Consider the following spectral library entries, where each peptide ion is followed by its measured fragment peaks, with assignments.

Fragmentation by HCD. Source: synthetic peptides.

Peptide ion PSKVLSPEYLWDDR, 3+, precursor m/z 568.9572
#1 115.087   2
#2 129.102   11
#3 136.076   36 [Y immonium]
#4 157.097   4 [b3^2]
#5 159.092   12 [W immonium]
#6 175.119   21 [y1]
#7 185.092   8 [b2]
#8 199.108   8 [internal PE-CO]
#9 201.123   3 [internal LS]
#10 213.160   3 [internal VL]
#11 216.134   4 [internal SK]
#12 227.102   17 [internal PE]
#13 249.158   9 [internal YL-CO]
#14 277.154   3 [internal YL]
#15 282.180   3
#16 287.180   4
#17 287.616   11 [y4-NH3^2]
#18 290.146   55 [y2]
#19 292.692   4
#20 296.128   3 [y4^2]
#21 313.187   11 [b3]
#22 314.134   3 [internal SPE]
#23 336.715   3
#24 341.218   5
#25 346.211   3 [b7-H2O^2]
#26 352.672   3 [y5^2]
#27 355.216   5 [b7^2]
#28 390.165   9 [internal PEY]
#29 394.247   5 [b4-H2O]
#30 395.265   3
#31 405.173   27 [y3]
#32 405.739   9
#33 410.731   3 [b8-H2O^2]
#34 412.257   8 [b4]
#35 419.737   11 [b8^2]
#36 428.287   3 [internal SKVL]
#37 478.759   3
#38 487.270   10
#39 492.265   3 [b9-H2O^2]
#40 501.268   9 [b9^2]
#41 503.272   3
#42 525.341   8 [b5]
#43 538.242   4 [y8-H2O^2]
#44 547.249   7 [y8^2]
#45 573.356   3
#46 574.223   4 [y4-NH3]
#47 591.252   100 [y4]
#48 594.361   6 [b6-H2O]
#49 601.349   10
#50 612.371   16 [b6]
#51 672.433   3
#52 689.357   6
#53 700.419   7
#54 704.336   45 [y5]
#55 804.388   5
#56 820.455   2 [b8-H2O]
#57 838.467   12 [b8]
#58 867.399   35 [y6]
#59 905.439   3
#60 978.434   4 [y7-H2O]
#61 996.442   8 [y7]
#62 1001.529   8 [b9]
#63 1006.479   3
#64 1093.491   6 [y8]
Match confidence: secure

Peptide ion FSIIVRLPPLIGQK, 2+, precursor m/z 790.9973
#1 101.071   7 [Q immonium]
#2 120.081   15 [F immonium]
#3 129.102   55 [y1-H2O]
#4 130.086   17 [y1-NH3]
#5 147.113   48 [y1]
#6 159.091   7
#7 186.087   11 [internal GQ]
#8 207.112   8 [a2]
#9 235.107   18 [b2]
#10 240.134   8
#11 244.092   7
#12 257.161   16 [y2-H2O]
#13 258.144   27 [y2-NH3]
#14 275.170   17 [y2]
#15 297.156   10
#16 299.170   6 [internal IGQ]
#17 308.197   6 [internal LPP]
#18 315.165   17 [y3-NH3]
#19 330.181   39 [b3-H2O]
#20 332.192   100 [y3]
#21 348.192   19 [b3]
#22 421.280   7 [internal LPPL]
#23 433.278   10 [y8^2]
#24 445.276   41 [y4]
#25 461.277   12 [b4]
#26 463.792   13 [b8^2]
#27 495.329   5
#28 512.324   20 [b9^2]
#29 554.867   7
#30 568.859   11 [b10^2]
#31 606.360   7 [internal PPLIGQ]
#32 617.407   12 [y11^2]
#33 624.367   5
#34 655.418   22 [y6]
#35 673.951   13 [y12^2]
#36 716.444   61 [b6]
#37 734.450   7
#38 735.452   9
#39 752.466   80 [y7]
#40 782.006   12
#41 782.488   52 [parent-NH3^2]
#42 801.533   20 [a7]
#43 829.529   63 [b7]
#44 865.552   16 [y8]
#45 902.623   8
#46 926.576   13 [b8]
#47 1004.623   9 [y9-NH3]
#48 1021.652   15 [y9]
#49 1103.694   11 [y10-NH3]
#50 1108.722   33 [a10]
#51 1109.741   15
#52 1120.721   30 [y10]
#53 1136.718   86 [b10]
#54 1213.697   5
#55 1216.776   8 [y11-NH3]
#56 1221.810   60 [a11]
#57 1233.798   21 [y11]
#58 1249.802   76 [b11]
#59 1278.830   9 [a12]
#60 1306.825   49 [b12]
#61 1310.708   5
#62 1406.885   16 [a13]
#63 1434.880   28 [b13]
#64 1452.902   10
Match confidence: secure

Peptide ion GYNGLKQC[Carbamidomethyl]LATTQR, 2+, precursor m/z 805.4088
#1 129.102   33
#2 136.075   10 [Y immonium]
#3 172.072   9 [internal NG]
#4 175.119   19 [y1]
#5 193.096   17 [a2]
#6 221.092   10 [b2]
#7 240.134   6
#8 242.187   6 [internal LK]
#9 285.157   9 [internal NGL]
#10 286.152   4 [y2-NH3]
#11 303.179   7 [y2]
#12 335.138   7 [b3]
#13 342.175   4
#14 347.138   7
#15 364.166   5
#16 392.156   29 [b4]
#17 403.200   7
#18 404.227   12 [y3]
#19 459.239   5
#20 460.220   32
#21 477.245   23
#22 488.220   9 [b5-NH3]
#23 505.271   18 [y4]
#24 541.310   5
#25 553.291   22 [y9^2]
#26 553.801   9
#27 559.222   5
#28 561.219   5
#29 576.308   27 [y5]
#30 609.839   7 [y10^2]
#31 617.224   13
#32 638.343   19 [y11^2]
#33 686.854   7 [y12-NH3^2]
#34 689.396   22 [y6]
#35 695.364   27 [y12^2]
#36 730.311   9
#37 741.400   7
#38 743.384   6 [b7-H2O]
#39 744.372   6 [b7-NH3]
#40 761.397   10 [b7]
#41 773.881   4
#42 776.895   5 [y13^2]
#43 782.903   5
#44 783.399   8
#45 787.357   5
#46 787.894   8
#47 788.391   11
#48 795.880   6
#49 796.400   17 [parent-H2O^2]
#50 796.897   43 [parent-NH3^2]
#51 797.388   16
#52 849.423   60 [y7]
#53 959.470   6 [y8-H2O]
#54 960.457   15 [y8-NH3]
#55 977.264   5
#56 977.480   100 [y8]
#57 977.699   5
#58 1034.521   5 [b9]
#59 1088.564   9 [y9-NH3]
#60 1105.577   71 [y9]
#61 1218.682   8 [y10]
#62 1219.665   5
#63 1275.701   16 [y11]
#64 1389.741   4 [y12]
Match confidence: secure

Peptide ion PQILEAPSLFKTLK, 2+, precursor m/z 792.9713
#1 115.087   5
#2 129.102   6 [y1-H2O]
#3 147.112   4 [y1]
#4 198.124   11 [a2]
#5 214.155   2 [internal QI-CO]
#6 226.119   100 [b2]
#7 242.150   3 [internal QI]
#8 260.197   3 [y2]
#9 311.206   4 [a3]
#10 339.202   64 [b3]
#11 356.220   2 [internal ILE]
#12 361.245   8 [y3]
#13 424.292   7 [a4]
#14 427.254   2 [internal ILEA]
#15 452.287   20 [b4]
#16 468.246   3
#17 489.340   5 [y4]
#18 508.747   2
#19 533.741   2
#20 535.326   3
#21 539.285   4
#22 553.336   3 [a5]
#23 563.317   2 [b5-H2O]
#24 573.337   4 [internal PSLFK]
#25 581.329   17 [b5]
#26 607.270   3
#27 624.375   7 [a6]
#28 635.341   2 [b6-NH3]
#29 636.409   4 [y5]
#30 652.366   21 [b6]
#31 658.815   9
#32 663.378   4 [b12^2]
#33 663.819   3
#34 680.416   6 [y12^2]
#35 705.923   2
#36 710.918   2 [b13-H2O^2]
#37 719.919   2 [b13^2]
#38 720.411   2
#39 735.440   3 [y13-H2O^2]
#40 735.936   7 [y13-NH3^2]
#41 740.395   4
#42 744.447   8 [y13^2]
#43 749.434   3
#44 761.413   3
#45 761.917   7
#46 764.882   3
#47 775.458   12
#48 783.976   8
#49 784.477   10
#50 784.952   7
#51 787.470   3
#52 858.508   3
#53 915.553   2
#54 933.577   53 [y8]
#55 987.562   3
#56 1004.615   33 [y9]
#57 1096.603   2 [b10]
#58 1100.635   2
#59 1115.639   4 [y10-H2O]
#60 1116.661   2
#61 1133.655   35 [y10]
#62 1246.741   40 [y11]
#63 1341.804   2 [y12-H2O]
#64 1359.825   34 [y12]
Match confidence: secure

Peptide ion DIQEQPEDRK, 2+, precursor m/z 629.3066
#1 101.071   18 [Q immonium]
#2 141.102   2
#3 156.102   2
#4 175.119   4
#5 183.113   3
#6 195.076   2
#7 201.123   99 [a2]
#8 212.102   2
#9 213.086   3
#10 229.118   24 [b2]
#11 230.114   6 [internal QE-CO]
#12 240.098   9 [internal QE-H2O]
#13 241.081   11
#14 242.150   3 [internal IQ]
#15 246.145   7
#16 258.108   24 [internal QE]
#17 270.144   3
#18 275.134   3
#19 286.188   2 [y2-NH3]
#20 290.145   5
#21 303.213   26 [y2]
#22 322.671   5 [y5^2]
#23 339.166   2 [b3-H2O]
#24 342.130   3 [internal PED]
#25 351.130   2
#26 357.176   21 [b3]
#27 368.156   7 [internal QEQ-H2O]
#28 369.138   5
#29 377.696   3 [y6-H2O^2]
#30 378.188   6 [y6-NH3^2]
#31 381.177   2
#32 386.167   7 [internal QEQ]
#33 399.187   4
#34 418.240   14 [y3]
#35 442.204   4
#36 486.219   11 [b4]
#37 497.240   3
#38 497.736   7
#39 498.228   10 [internal PEDR]
#40 499.220   2
#41 506.246   17 [y8-H2O^2]
#42 506.742   18 [y8-NH3^2]
#43 515.254   5 [y8^2]
#44 516.241   23
#45 547.283   4 [y4]
#46 571.795   2 [y9^2]
#47 626.325   6 [y5-H2O]
#48 627.308   8 [y5-NH3]
#49 644.336   100 [y5]
#50 738.341   2
#51 754.382   8 [y6-H2O]
#52 755.367   15 [y6-NH3]
#53 772.394   30 [y6]
#54 773.369   12
#55 774.347   3
#56 866.398   3
#57 883.422   7 [y7-H2O]
#58 884.404   8 [y7-NH3]
#59 901.434   47 [y7]
#60 994.465   2
#61 995.449   3
#62 1011.484   4 [y8-H2O]
#63 1012.470   13 [y8-NH3]
#64 1029.495   26 [y8]
Match confidence: secure

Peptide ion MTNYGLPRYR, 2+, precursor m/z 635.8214
#1 104.053   24 [M immonium]
#2 112.086   11 [R-NH3 immonium]
#3 129.102   24
#4 136.075   9 [Y immonium]
#5 147.112   8
#6 160.079   32
#7 175.119   52 [y1]
#8 178.210   8
#9 205.100   30 [a2]
#10 215.083   10 [b2-H2O]
#11 216.096   12 [internal TN]
#12 233.096   33 [b2]
#13 250.119   20 [internal NY-CO]
#14 278.111   9 [internal NY]
#15 296.171   9
#16 329.127   31 [b3-H2O]
#17 335.134   9 [internal NYG]
#18 338.182   20 [y2]
#19 347.137   32 [b3]
#20 352.712   6 [y5^2]
#21 381.225   11 [y6^2]
#22 419.158   7
#23 435.234   7
#24 436.183   7 [internal TNYG]
#25 462.757   26 [y7^2]
#26 482.210   8
#27 511.264   10 [y8-NH3^2]
#28 519.777   53 [y8^2]
#29 549.306   9
#30 557.282   8
#31 567.225   9 [b5]
#32 570.301   75 [y9^2]
#33 574.309   100 [y4-NH3]
#34 575.785   7
#35 591.337   43 [y4]
#36 596.293   10
#37 604.327   7
#38 605.324   11
#39 613.810   42
#40 614.806   8
#41 618.299   13
#42 626.815   63 [parent-H2O^2]
#43 627.313   81 [parent-NH3^2]
#44 652.314   7
#45 687.388   18 [y5-NH3]
#46 704.425   7 [y5]
#47 719.419   8
#48 744.416   92 [y6-NH3]
#49 761.442   42 [y6]
#50 864.477   7
#51 882.461   9
#52 907.477   47 [y7-NH3]
#53 924.505   16 [y7]
#54 925.520   7
#55 933.465   10 [b8]
#56 1004.498   7
#57 1021.521   37 [y8-NH3]
#58 1038.542   23 [y8]
#59 1068.532   22 [a9]
#60 1096.520   16 [b9]
#61 1105.548   11
#62 1114.526   23
#63 1122.568   17 [y9-NH3]
#64 1133.537   7
Match confidence: secure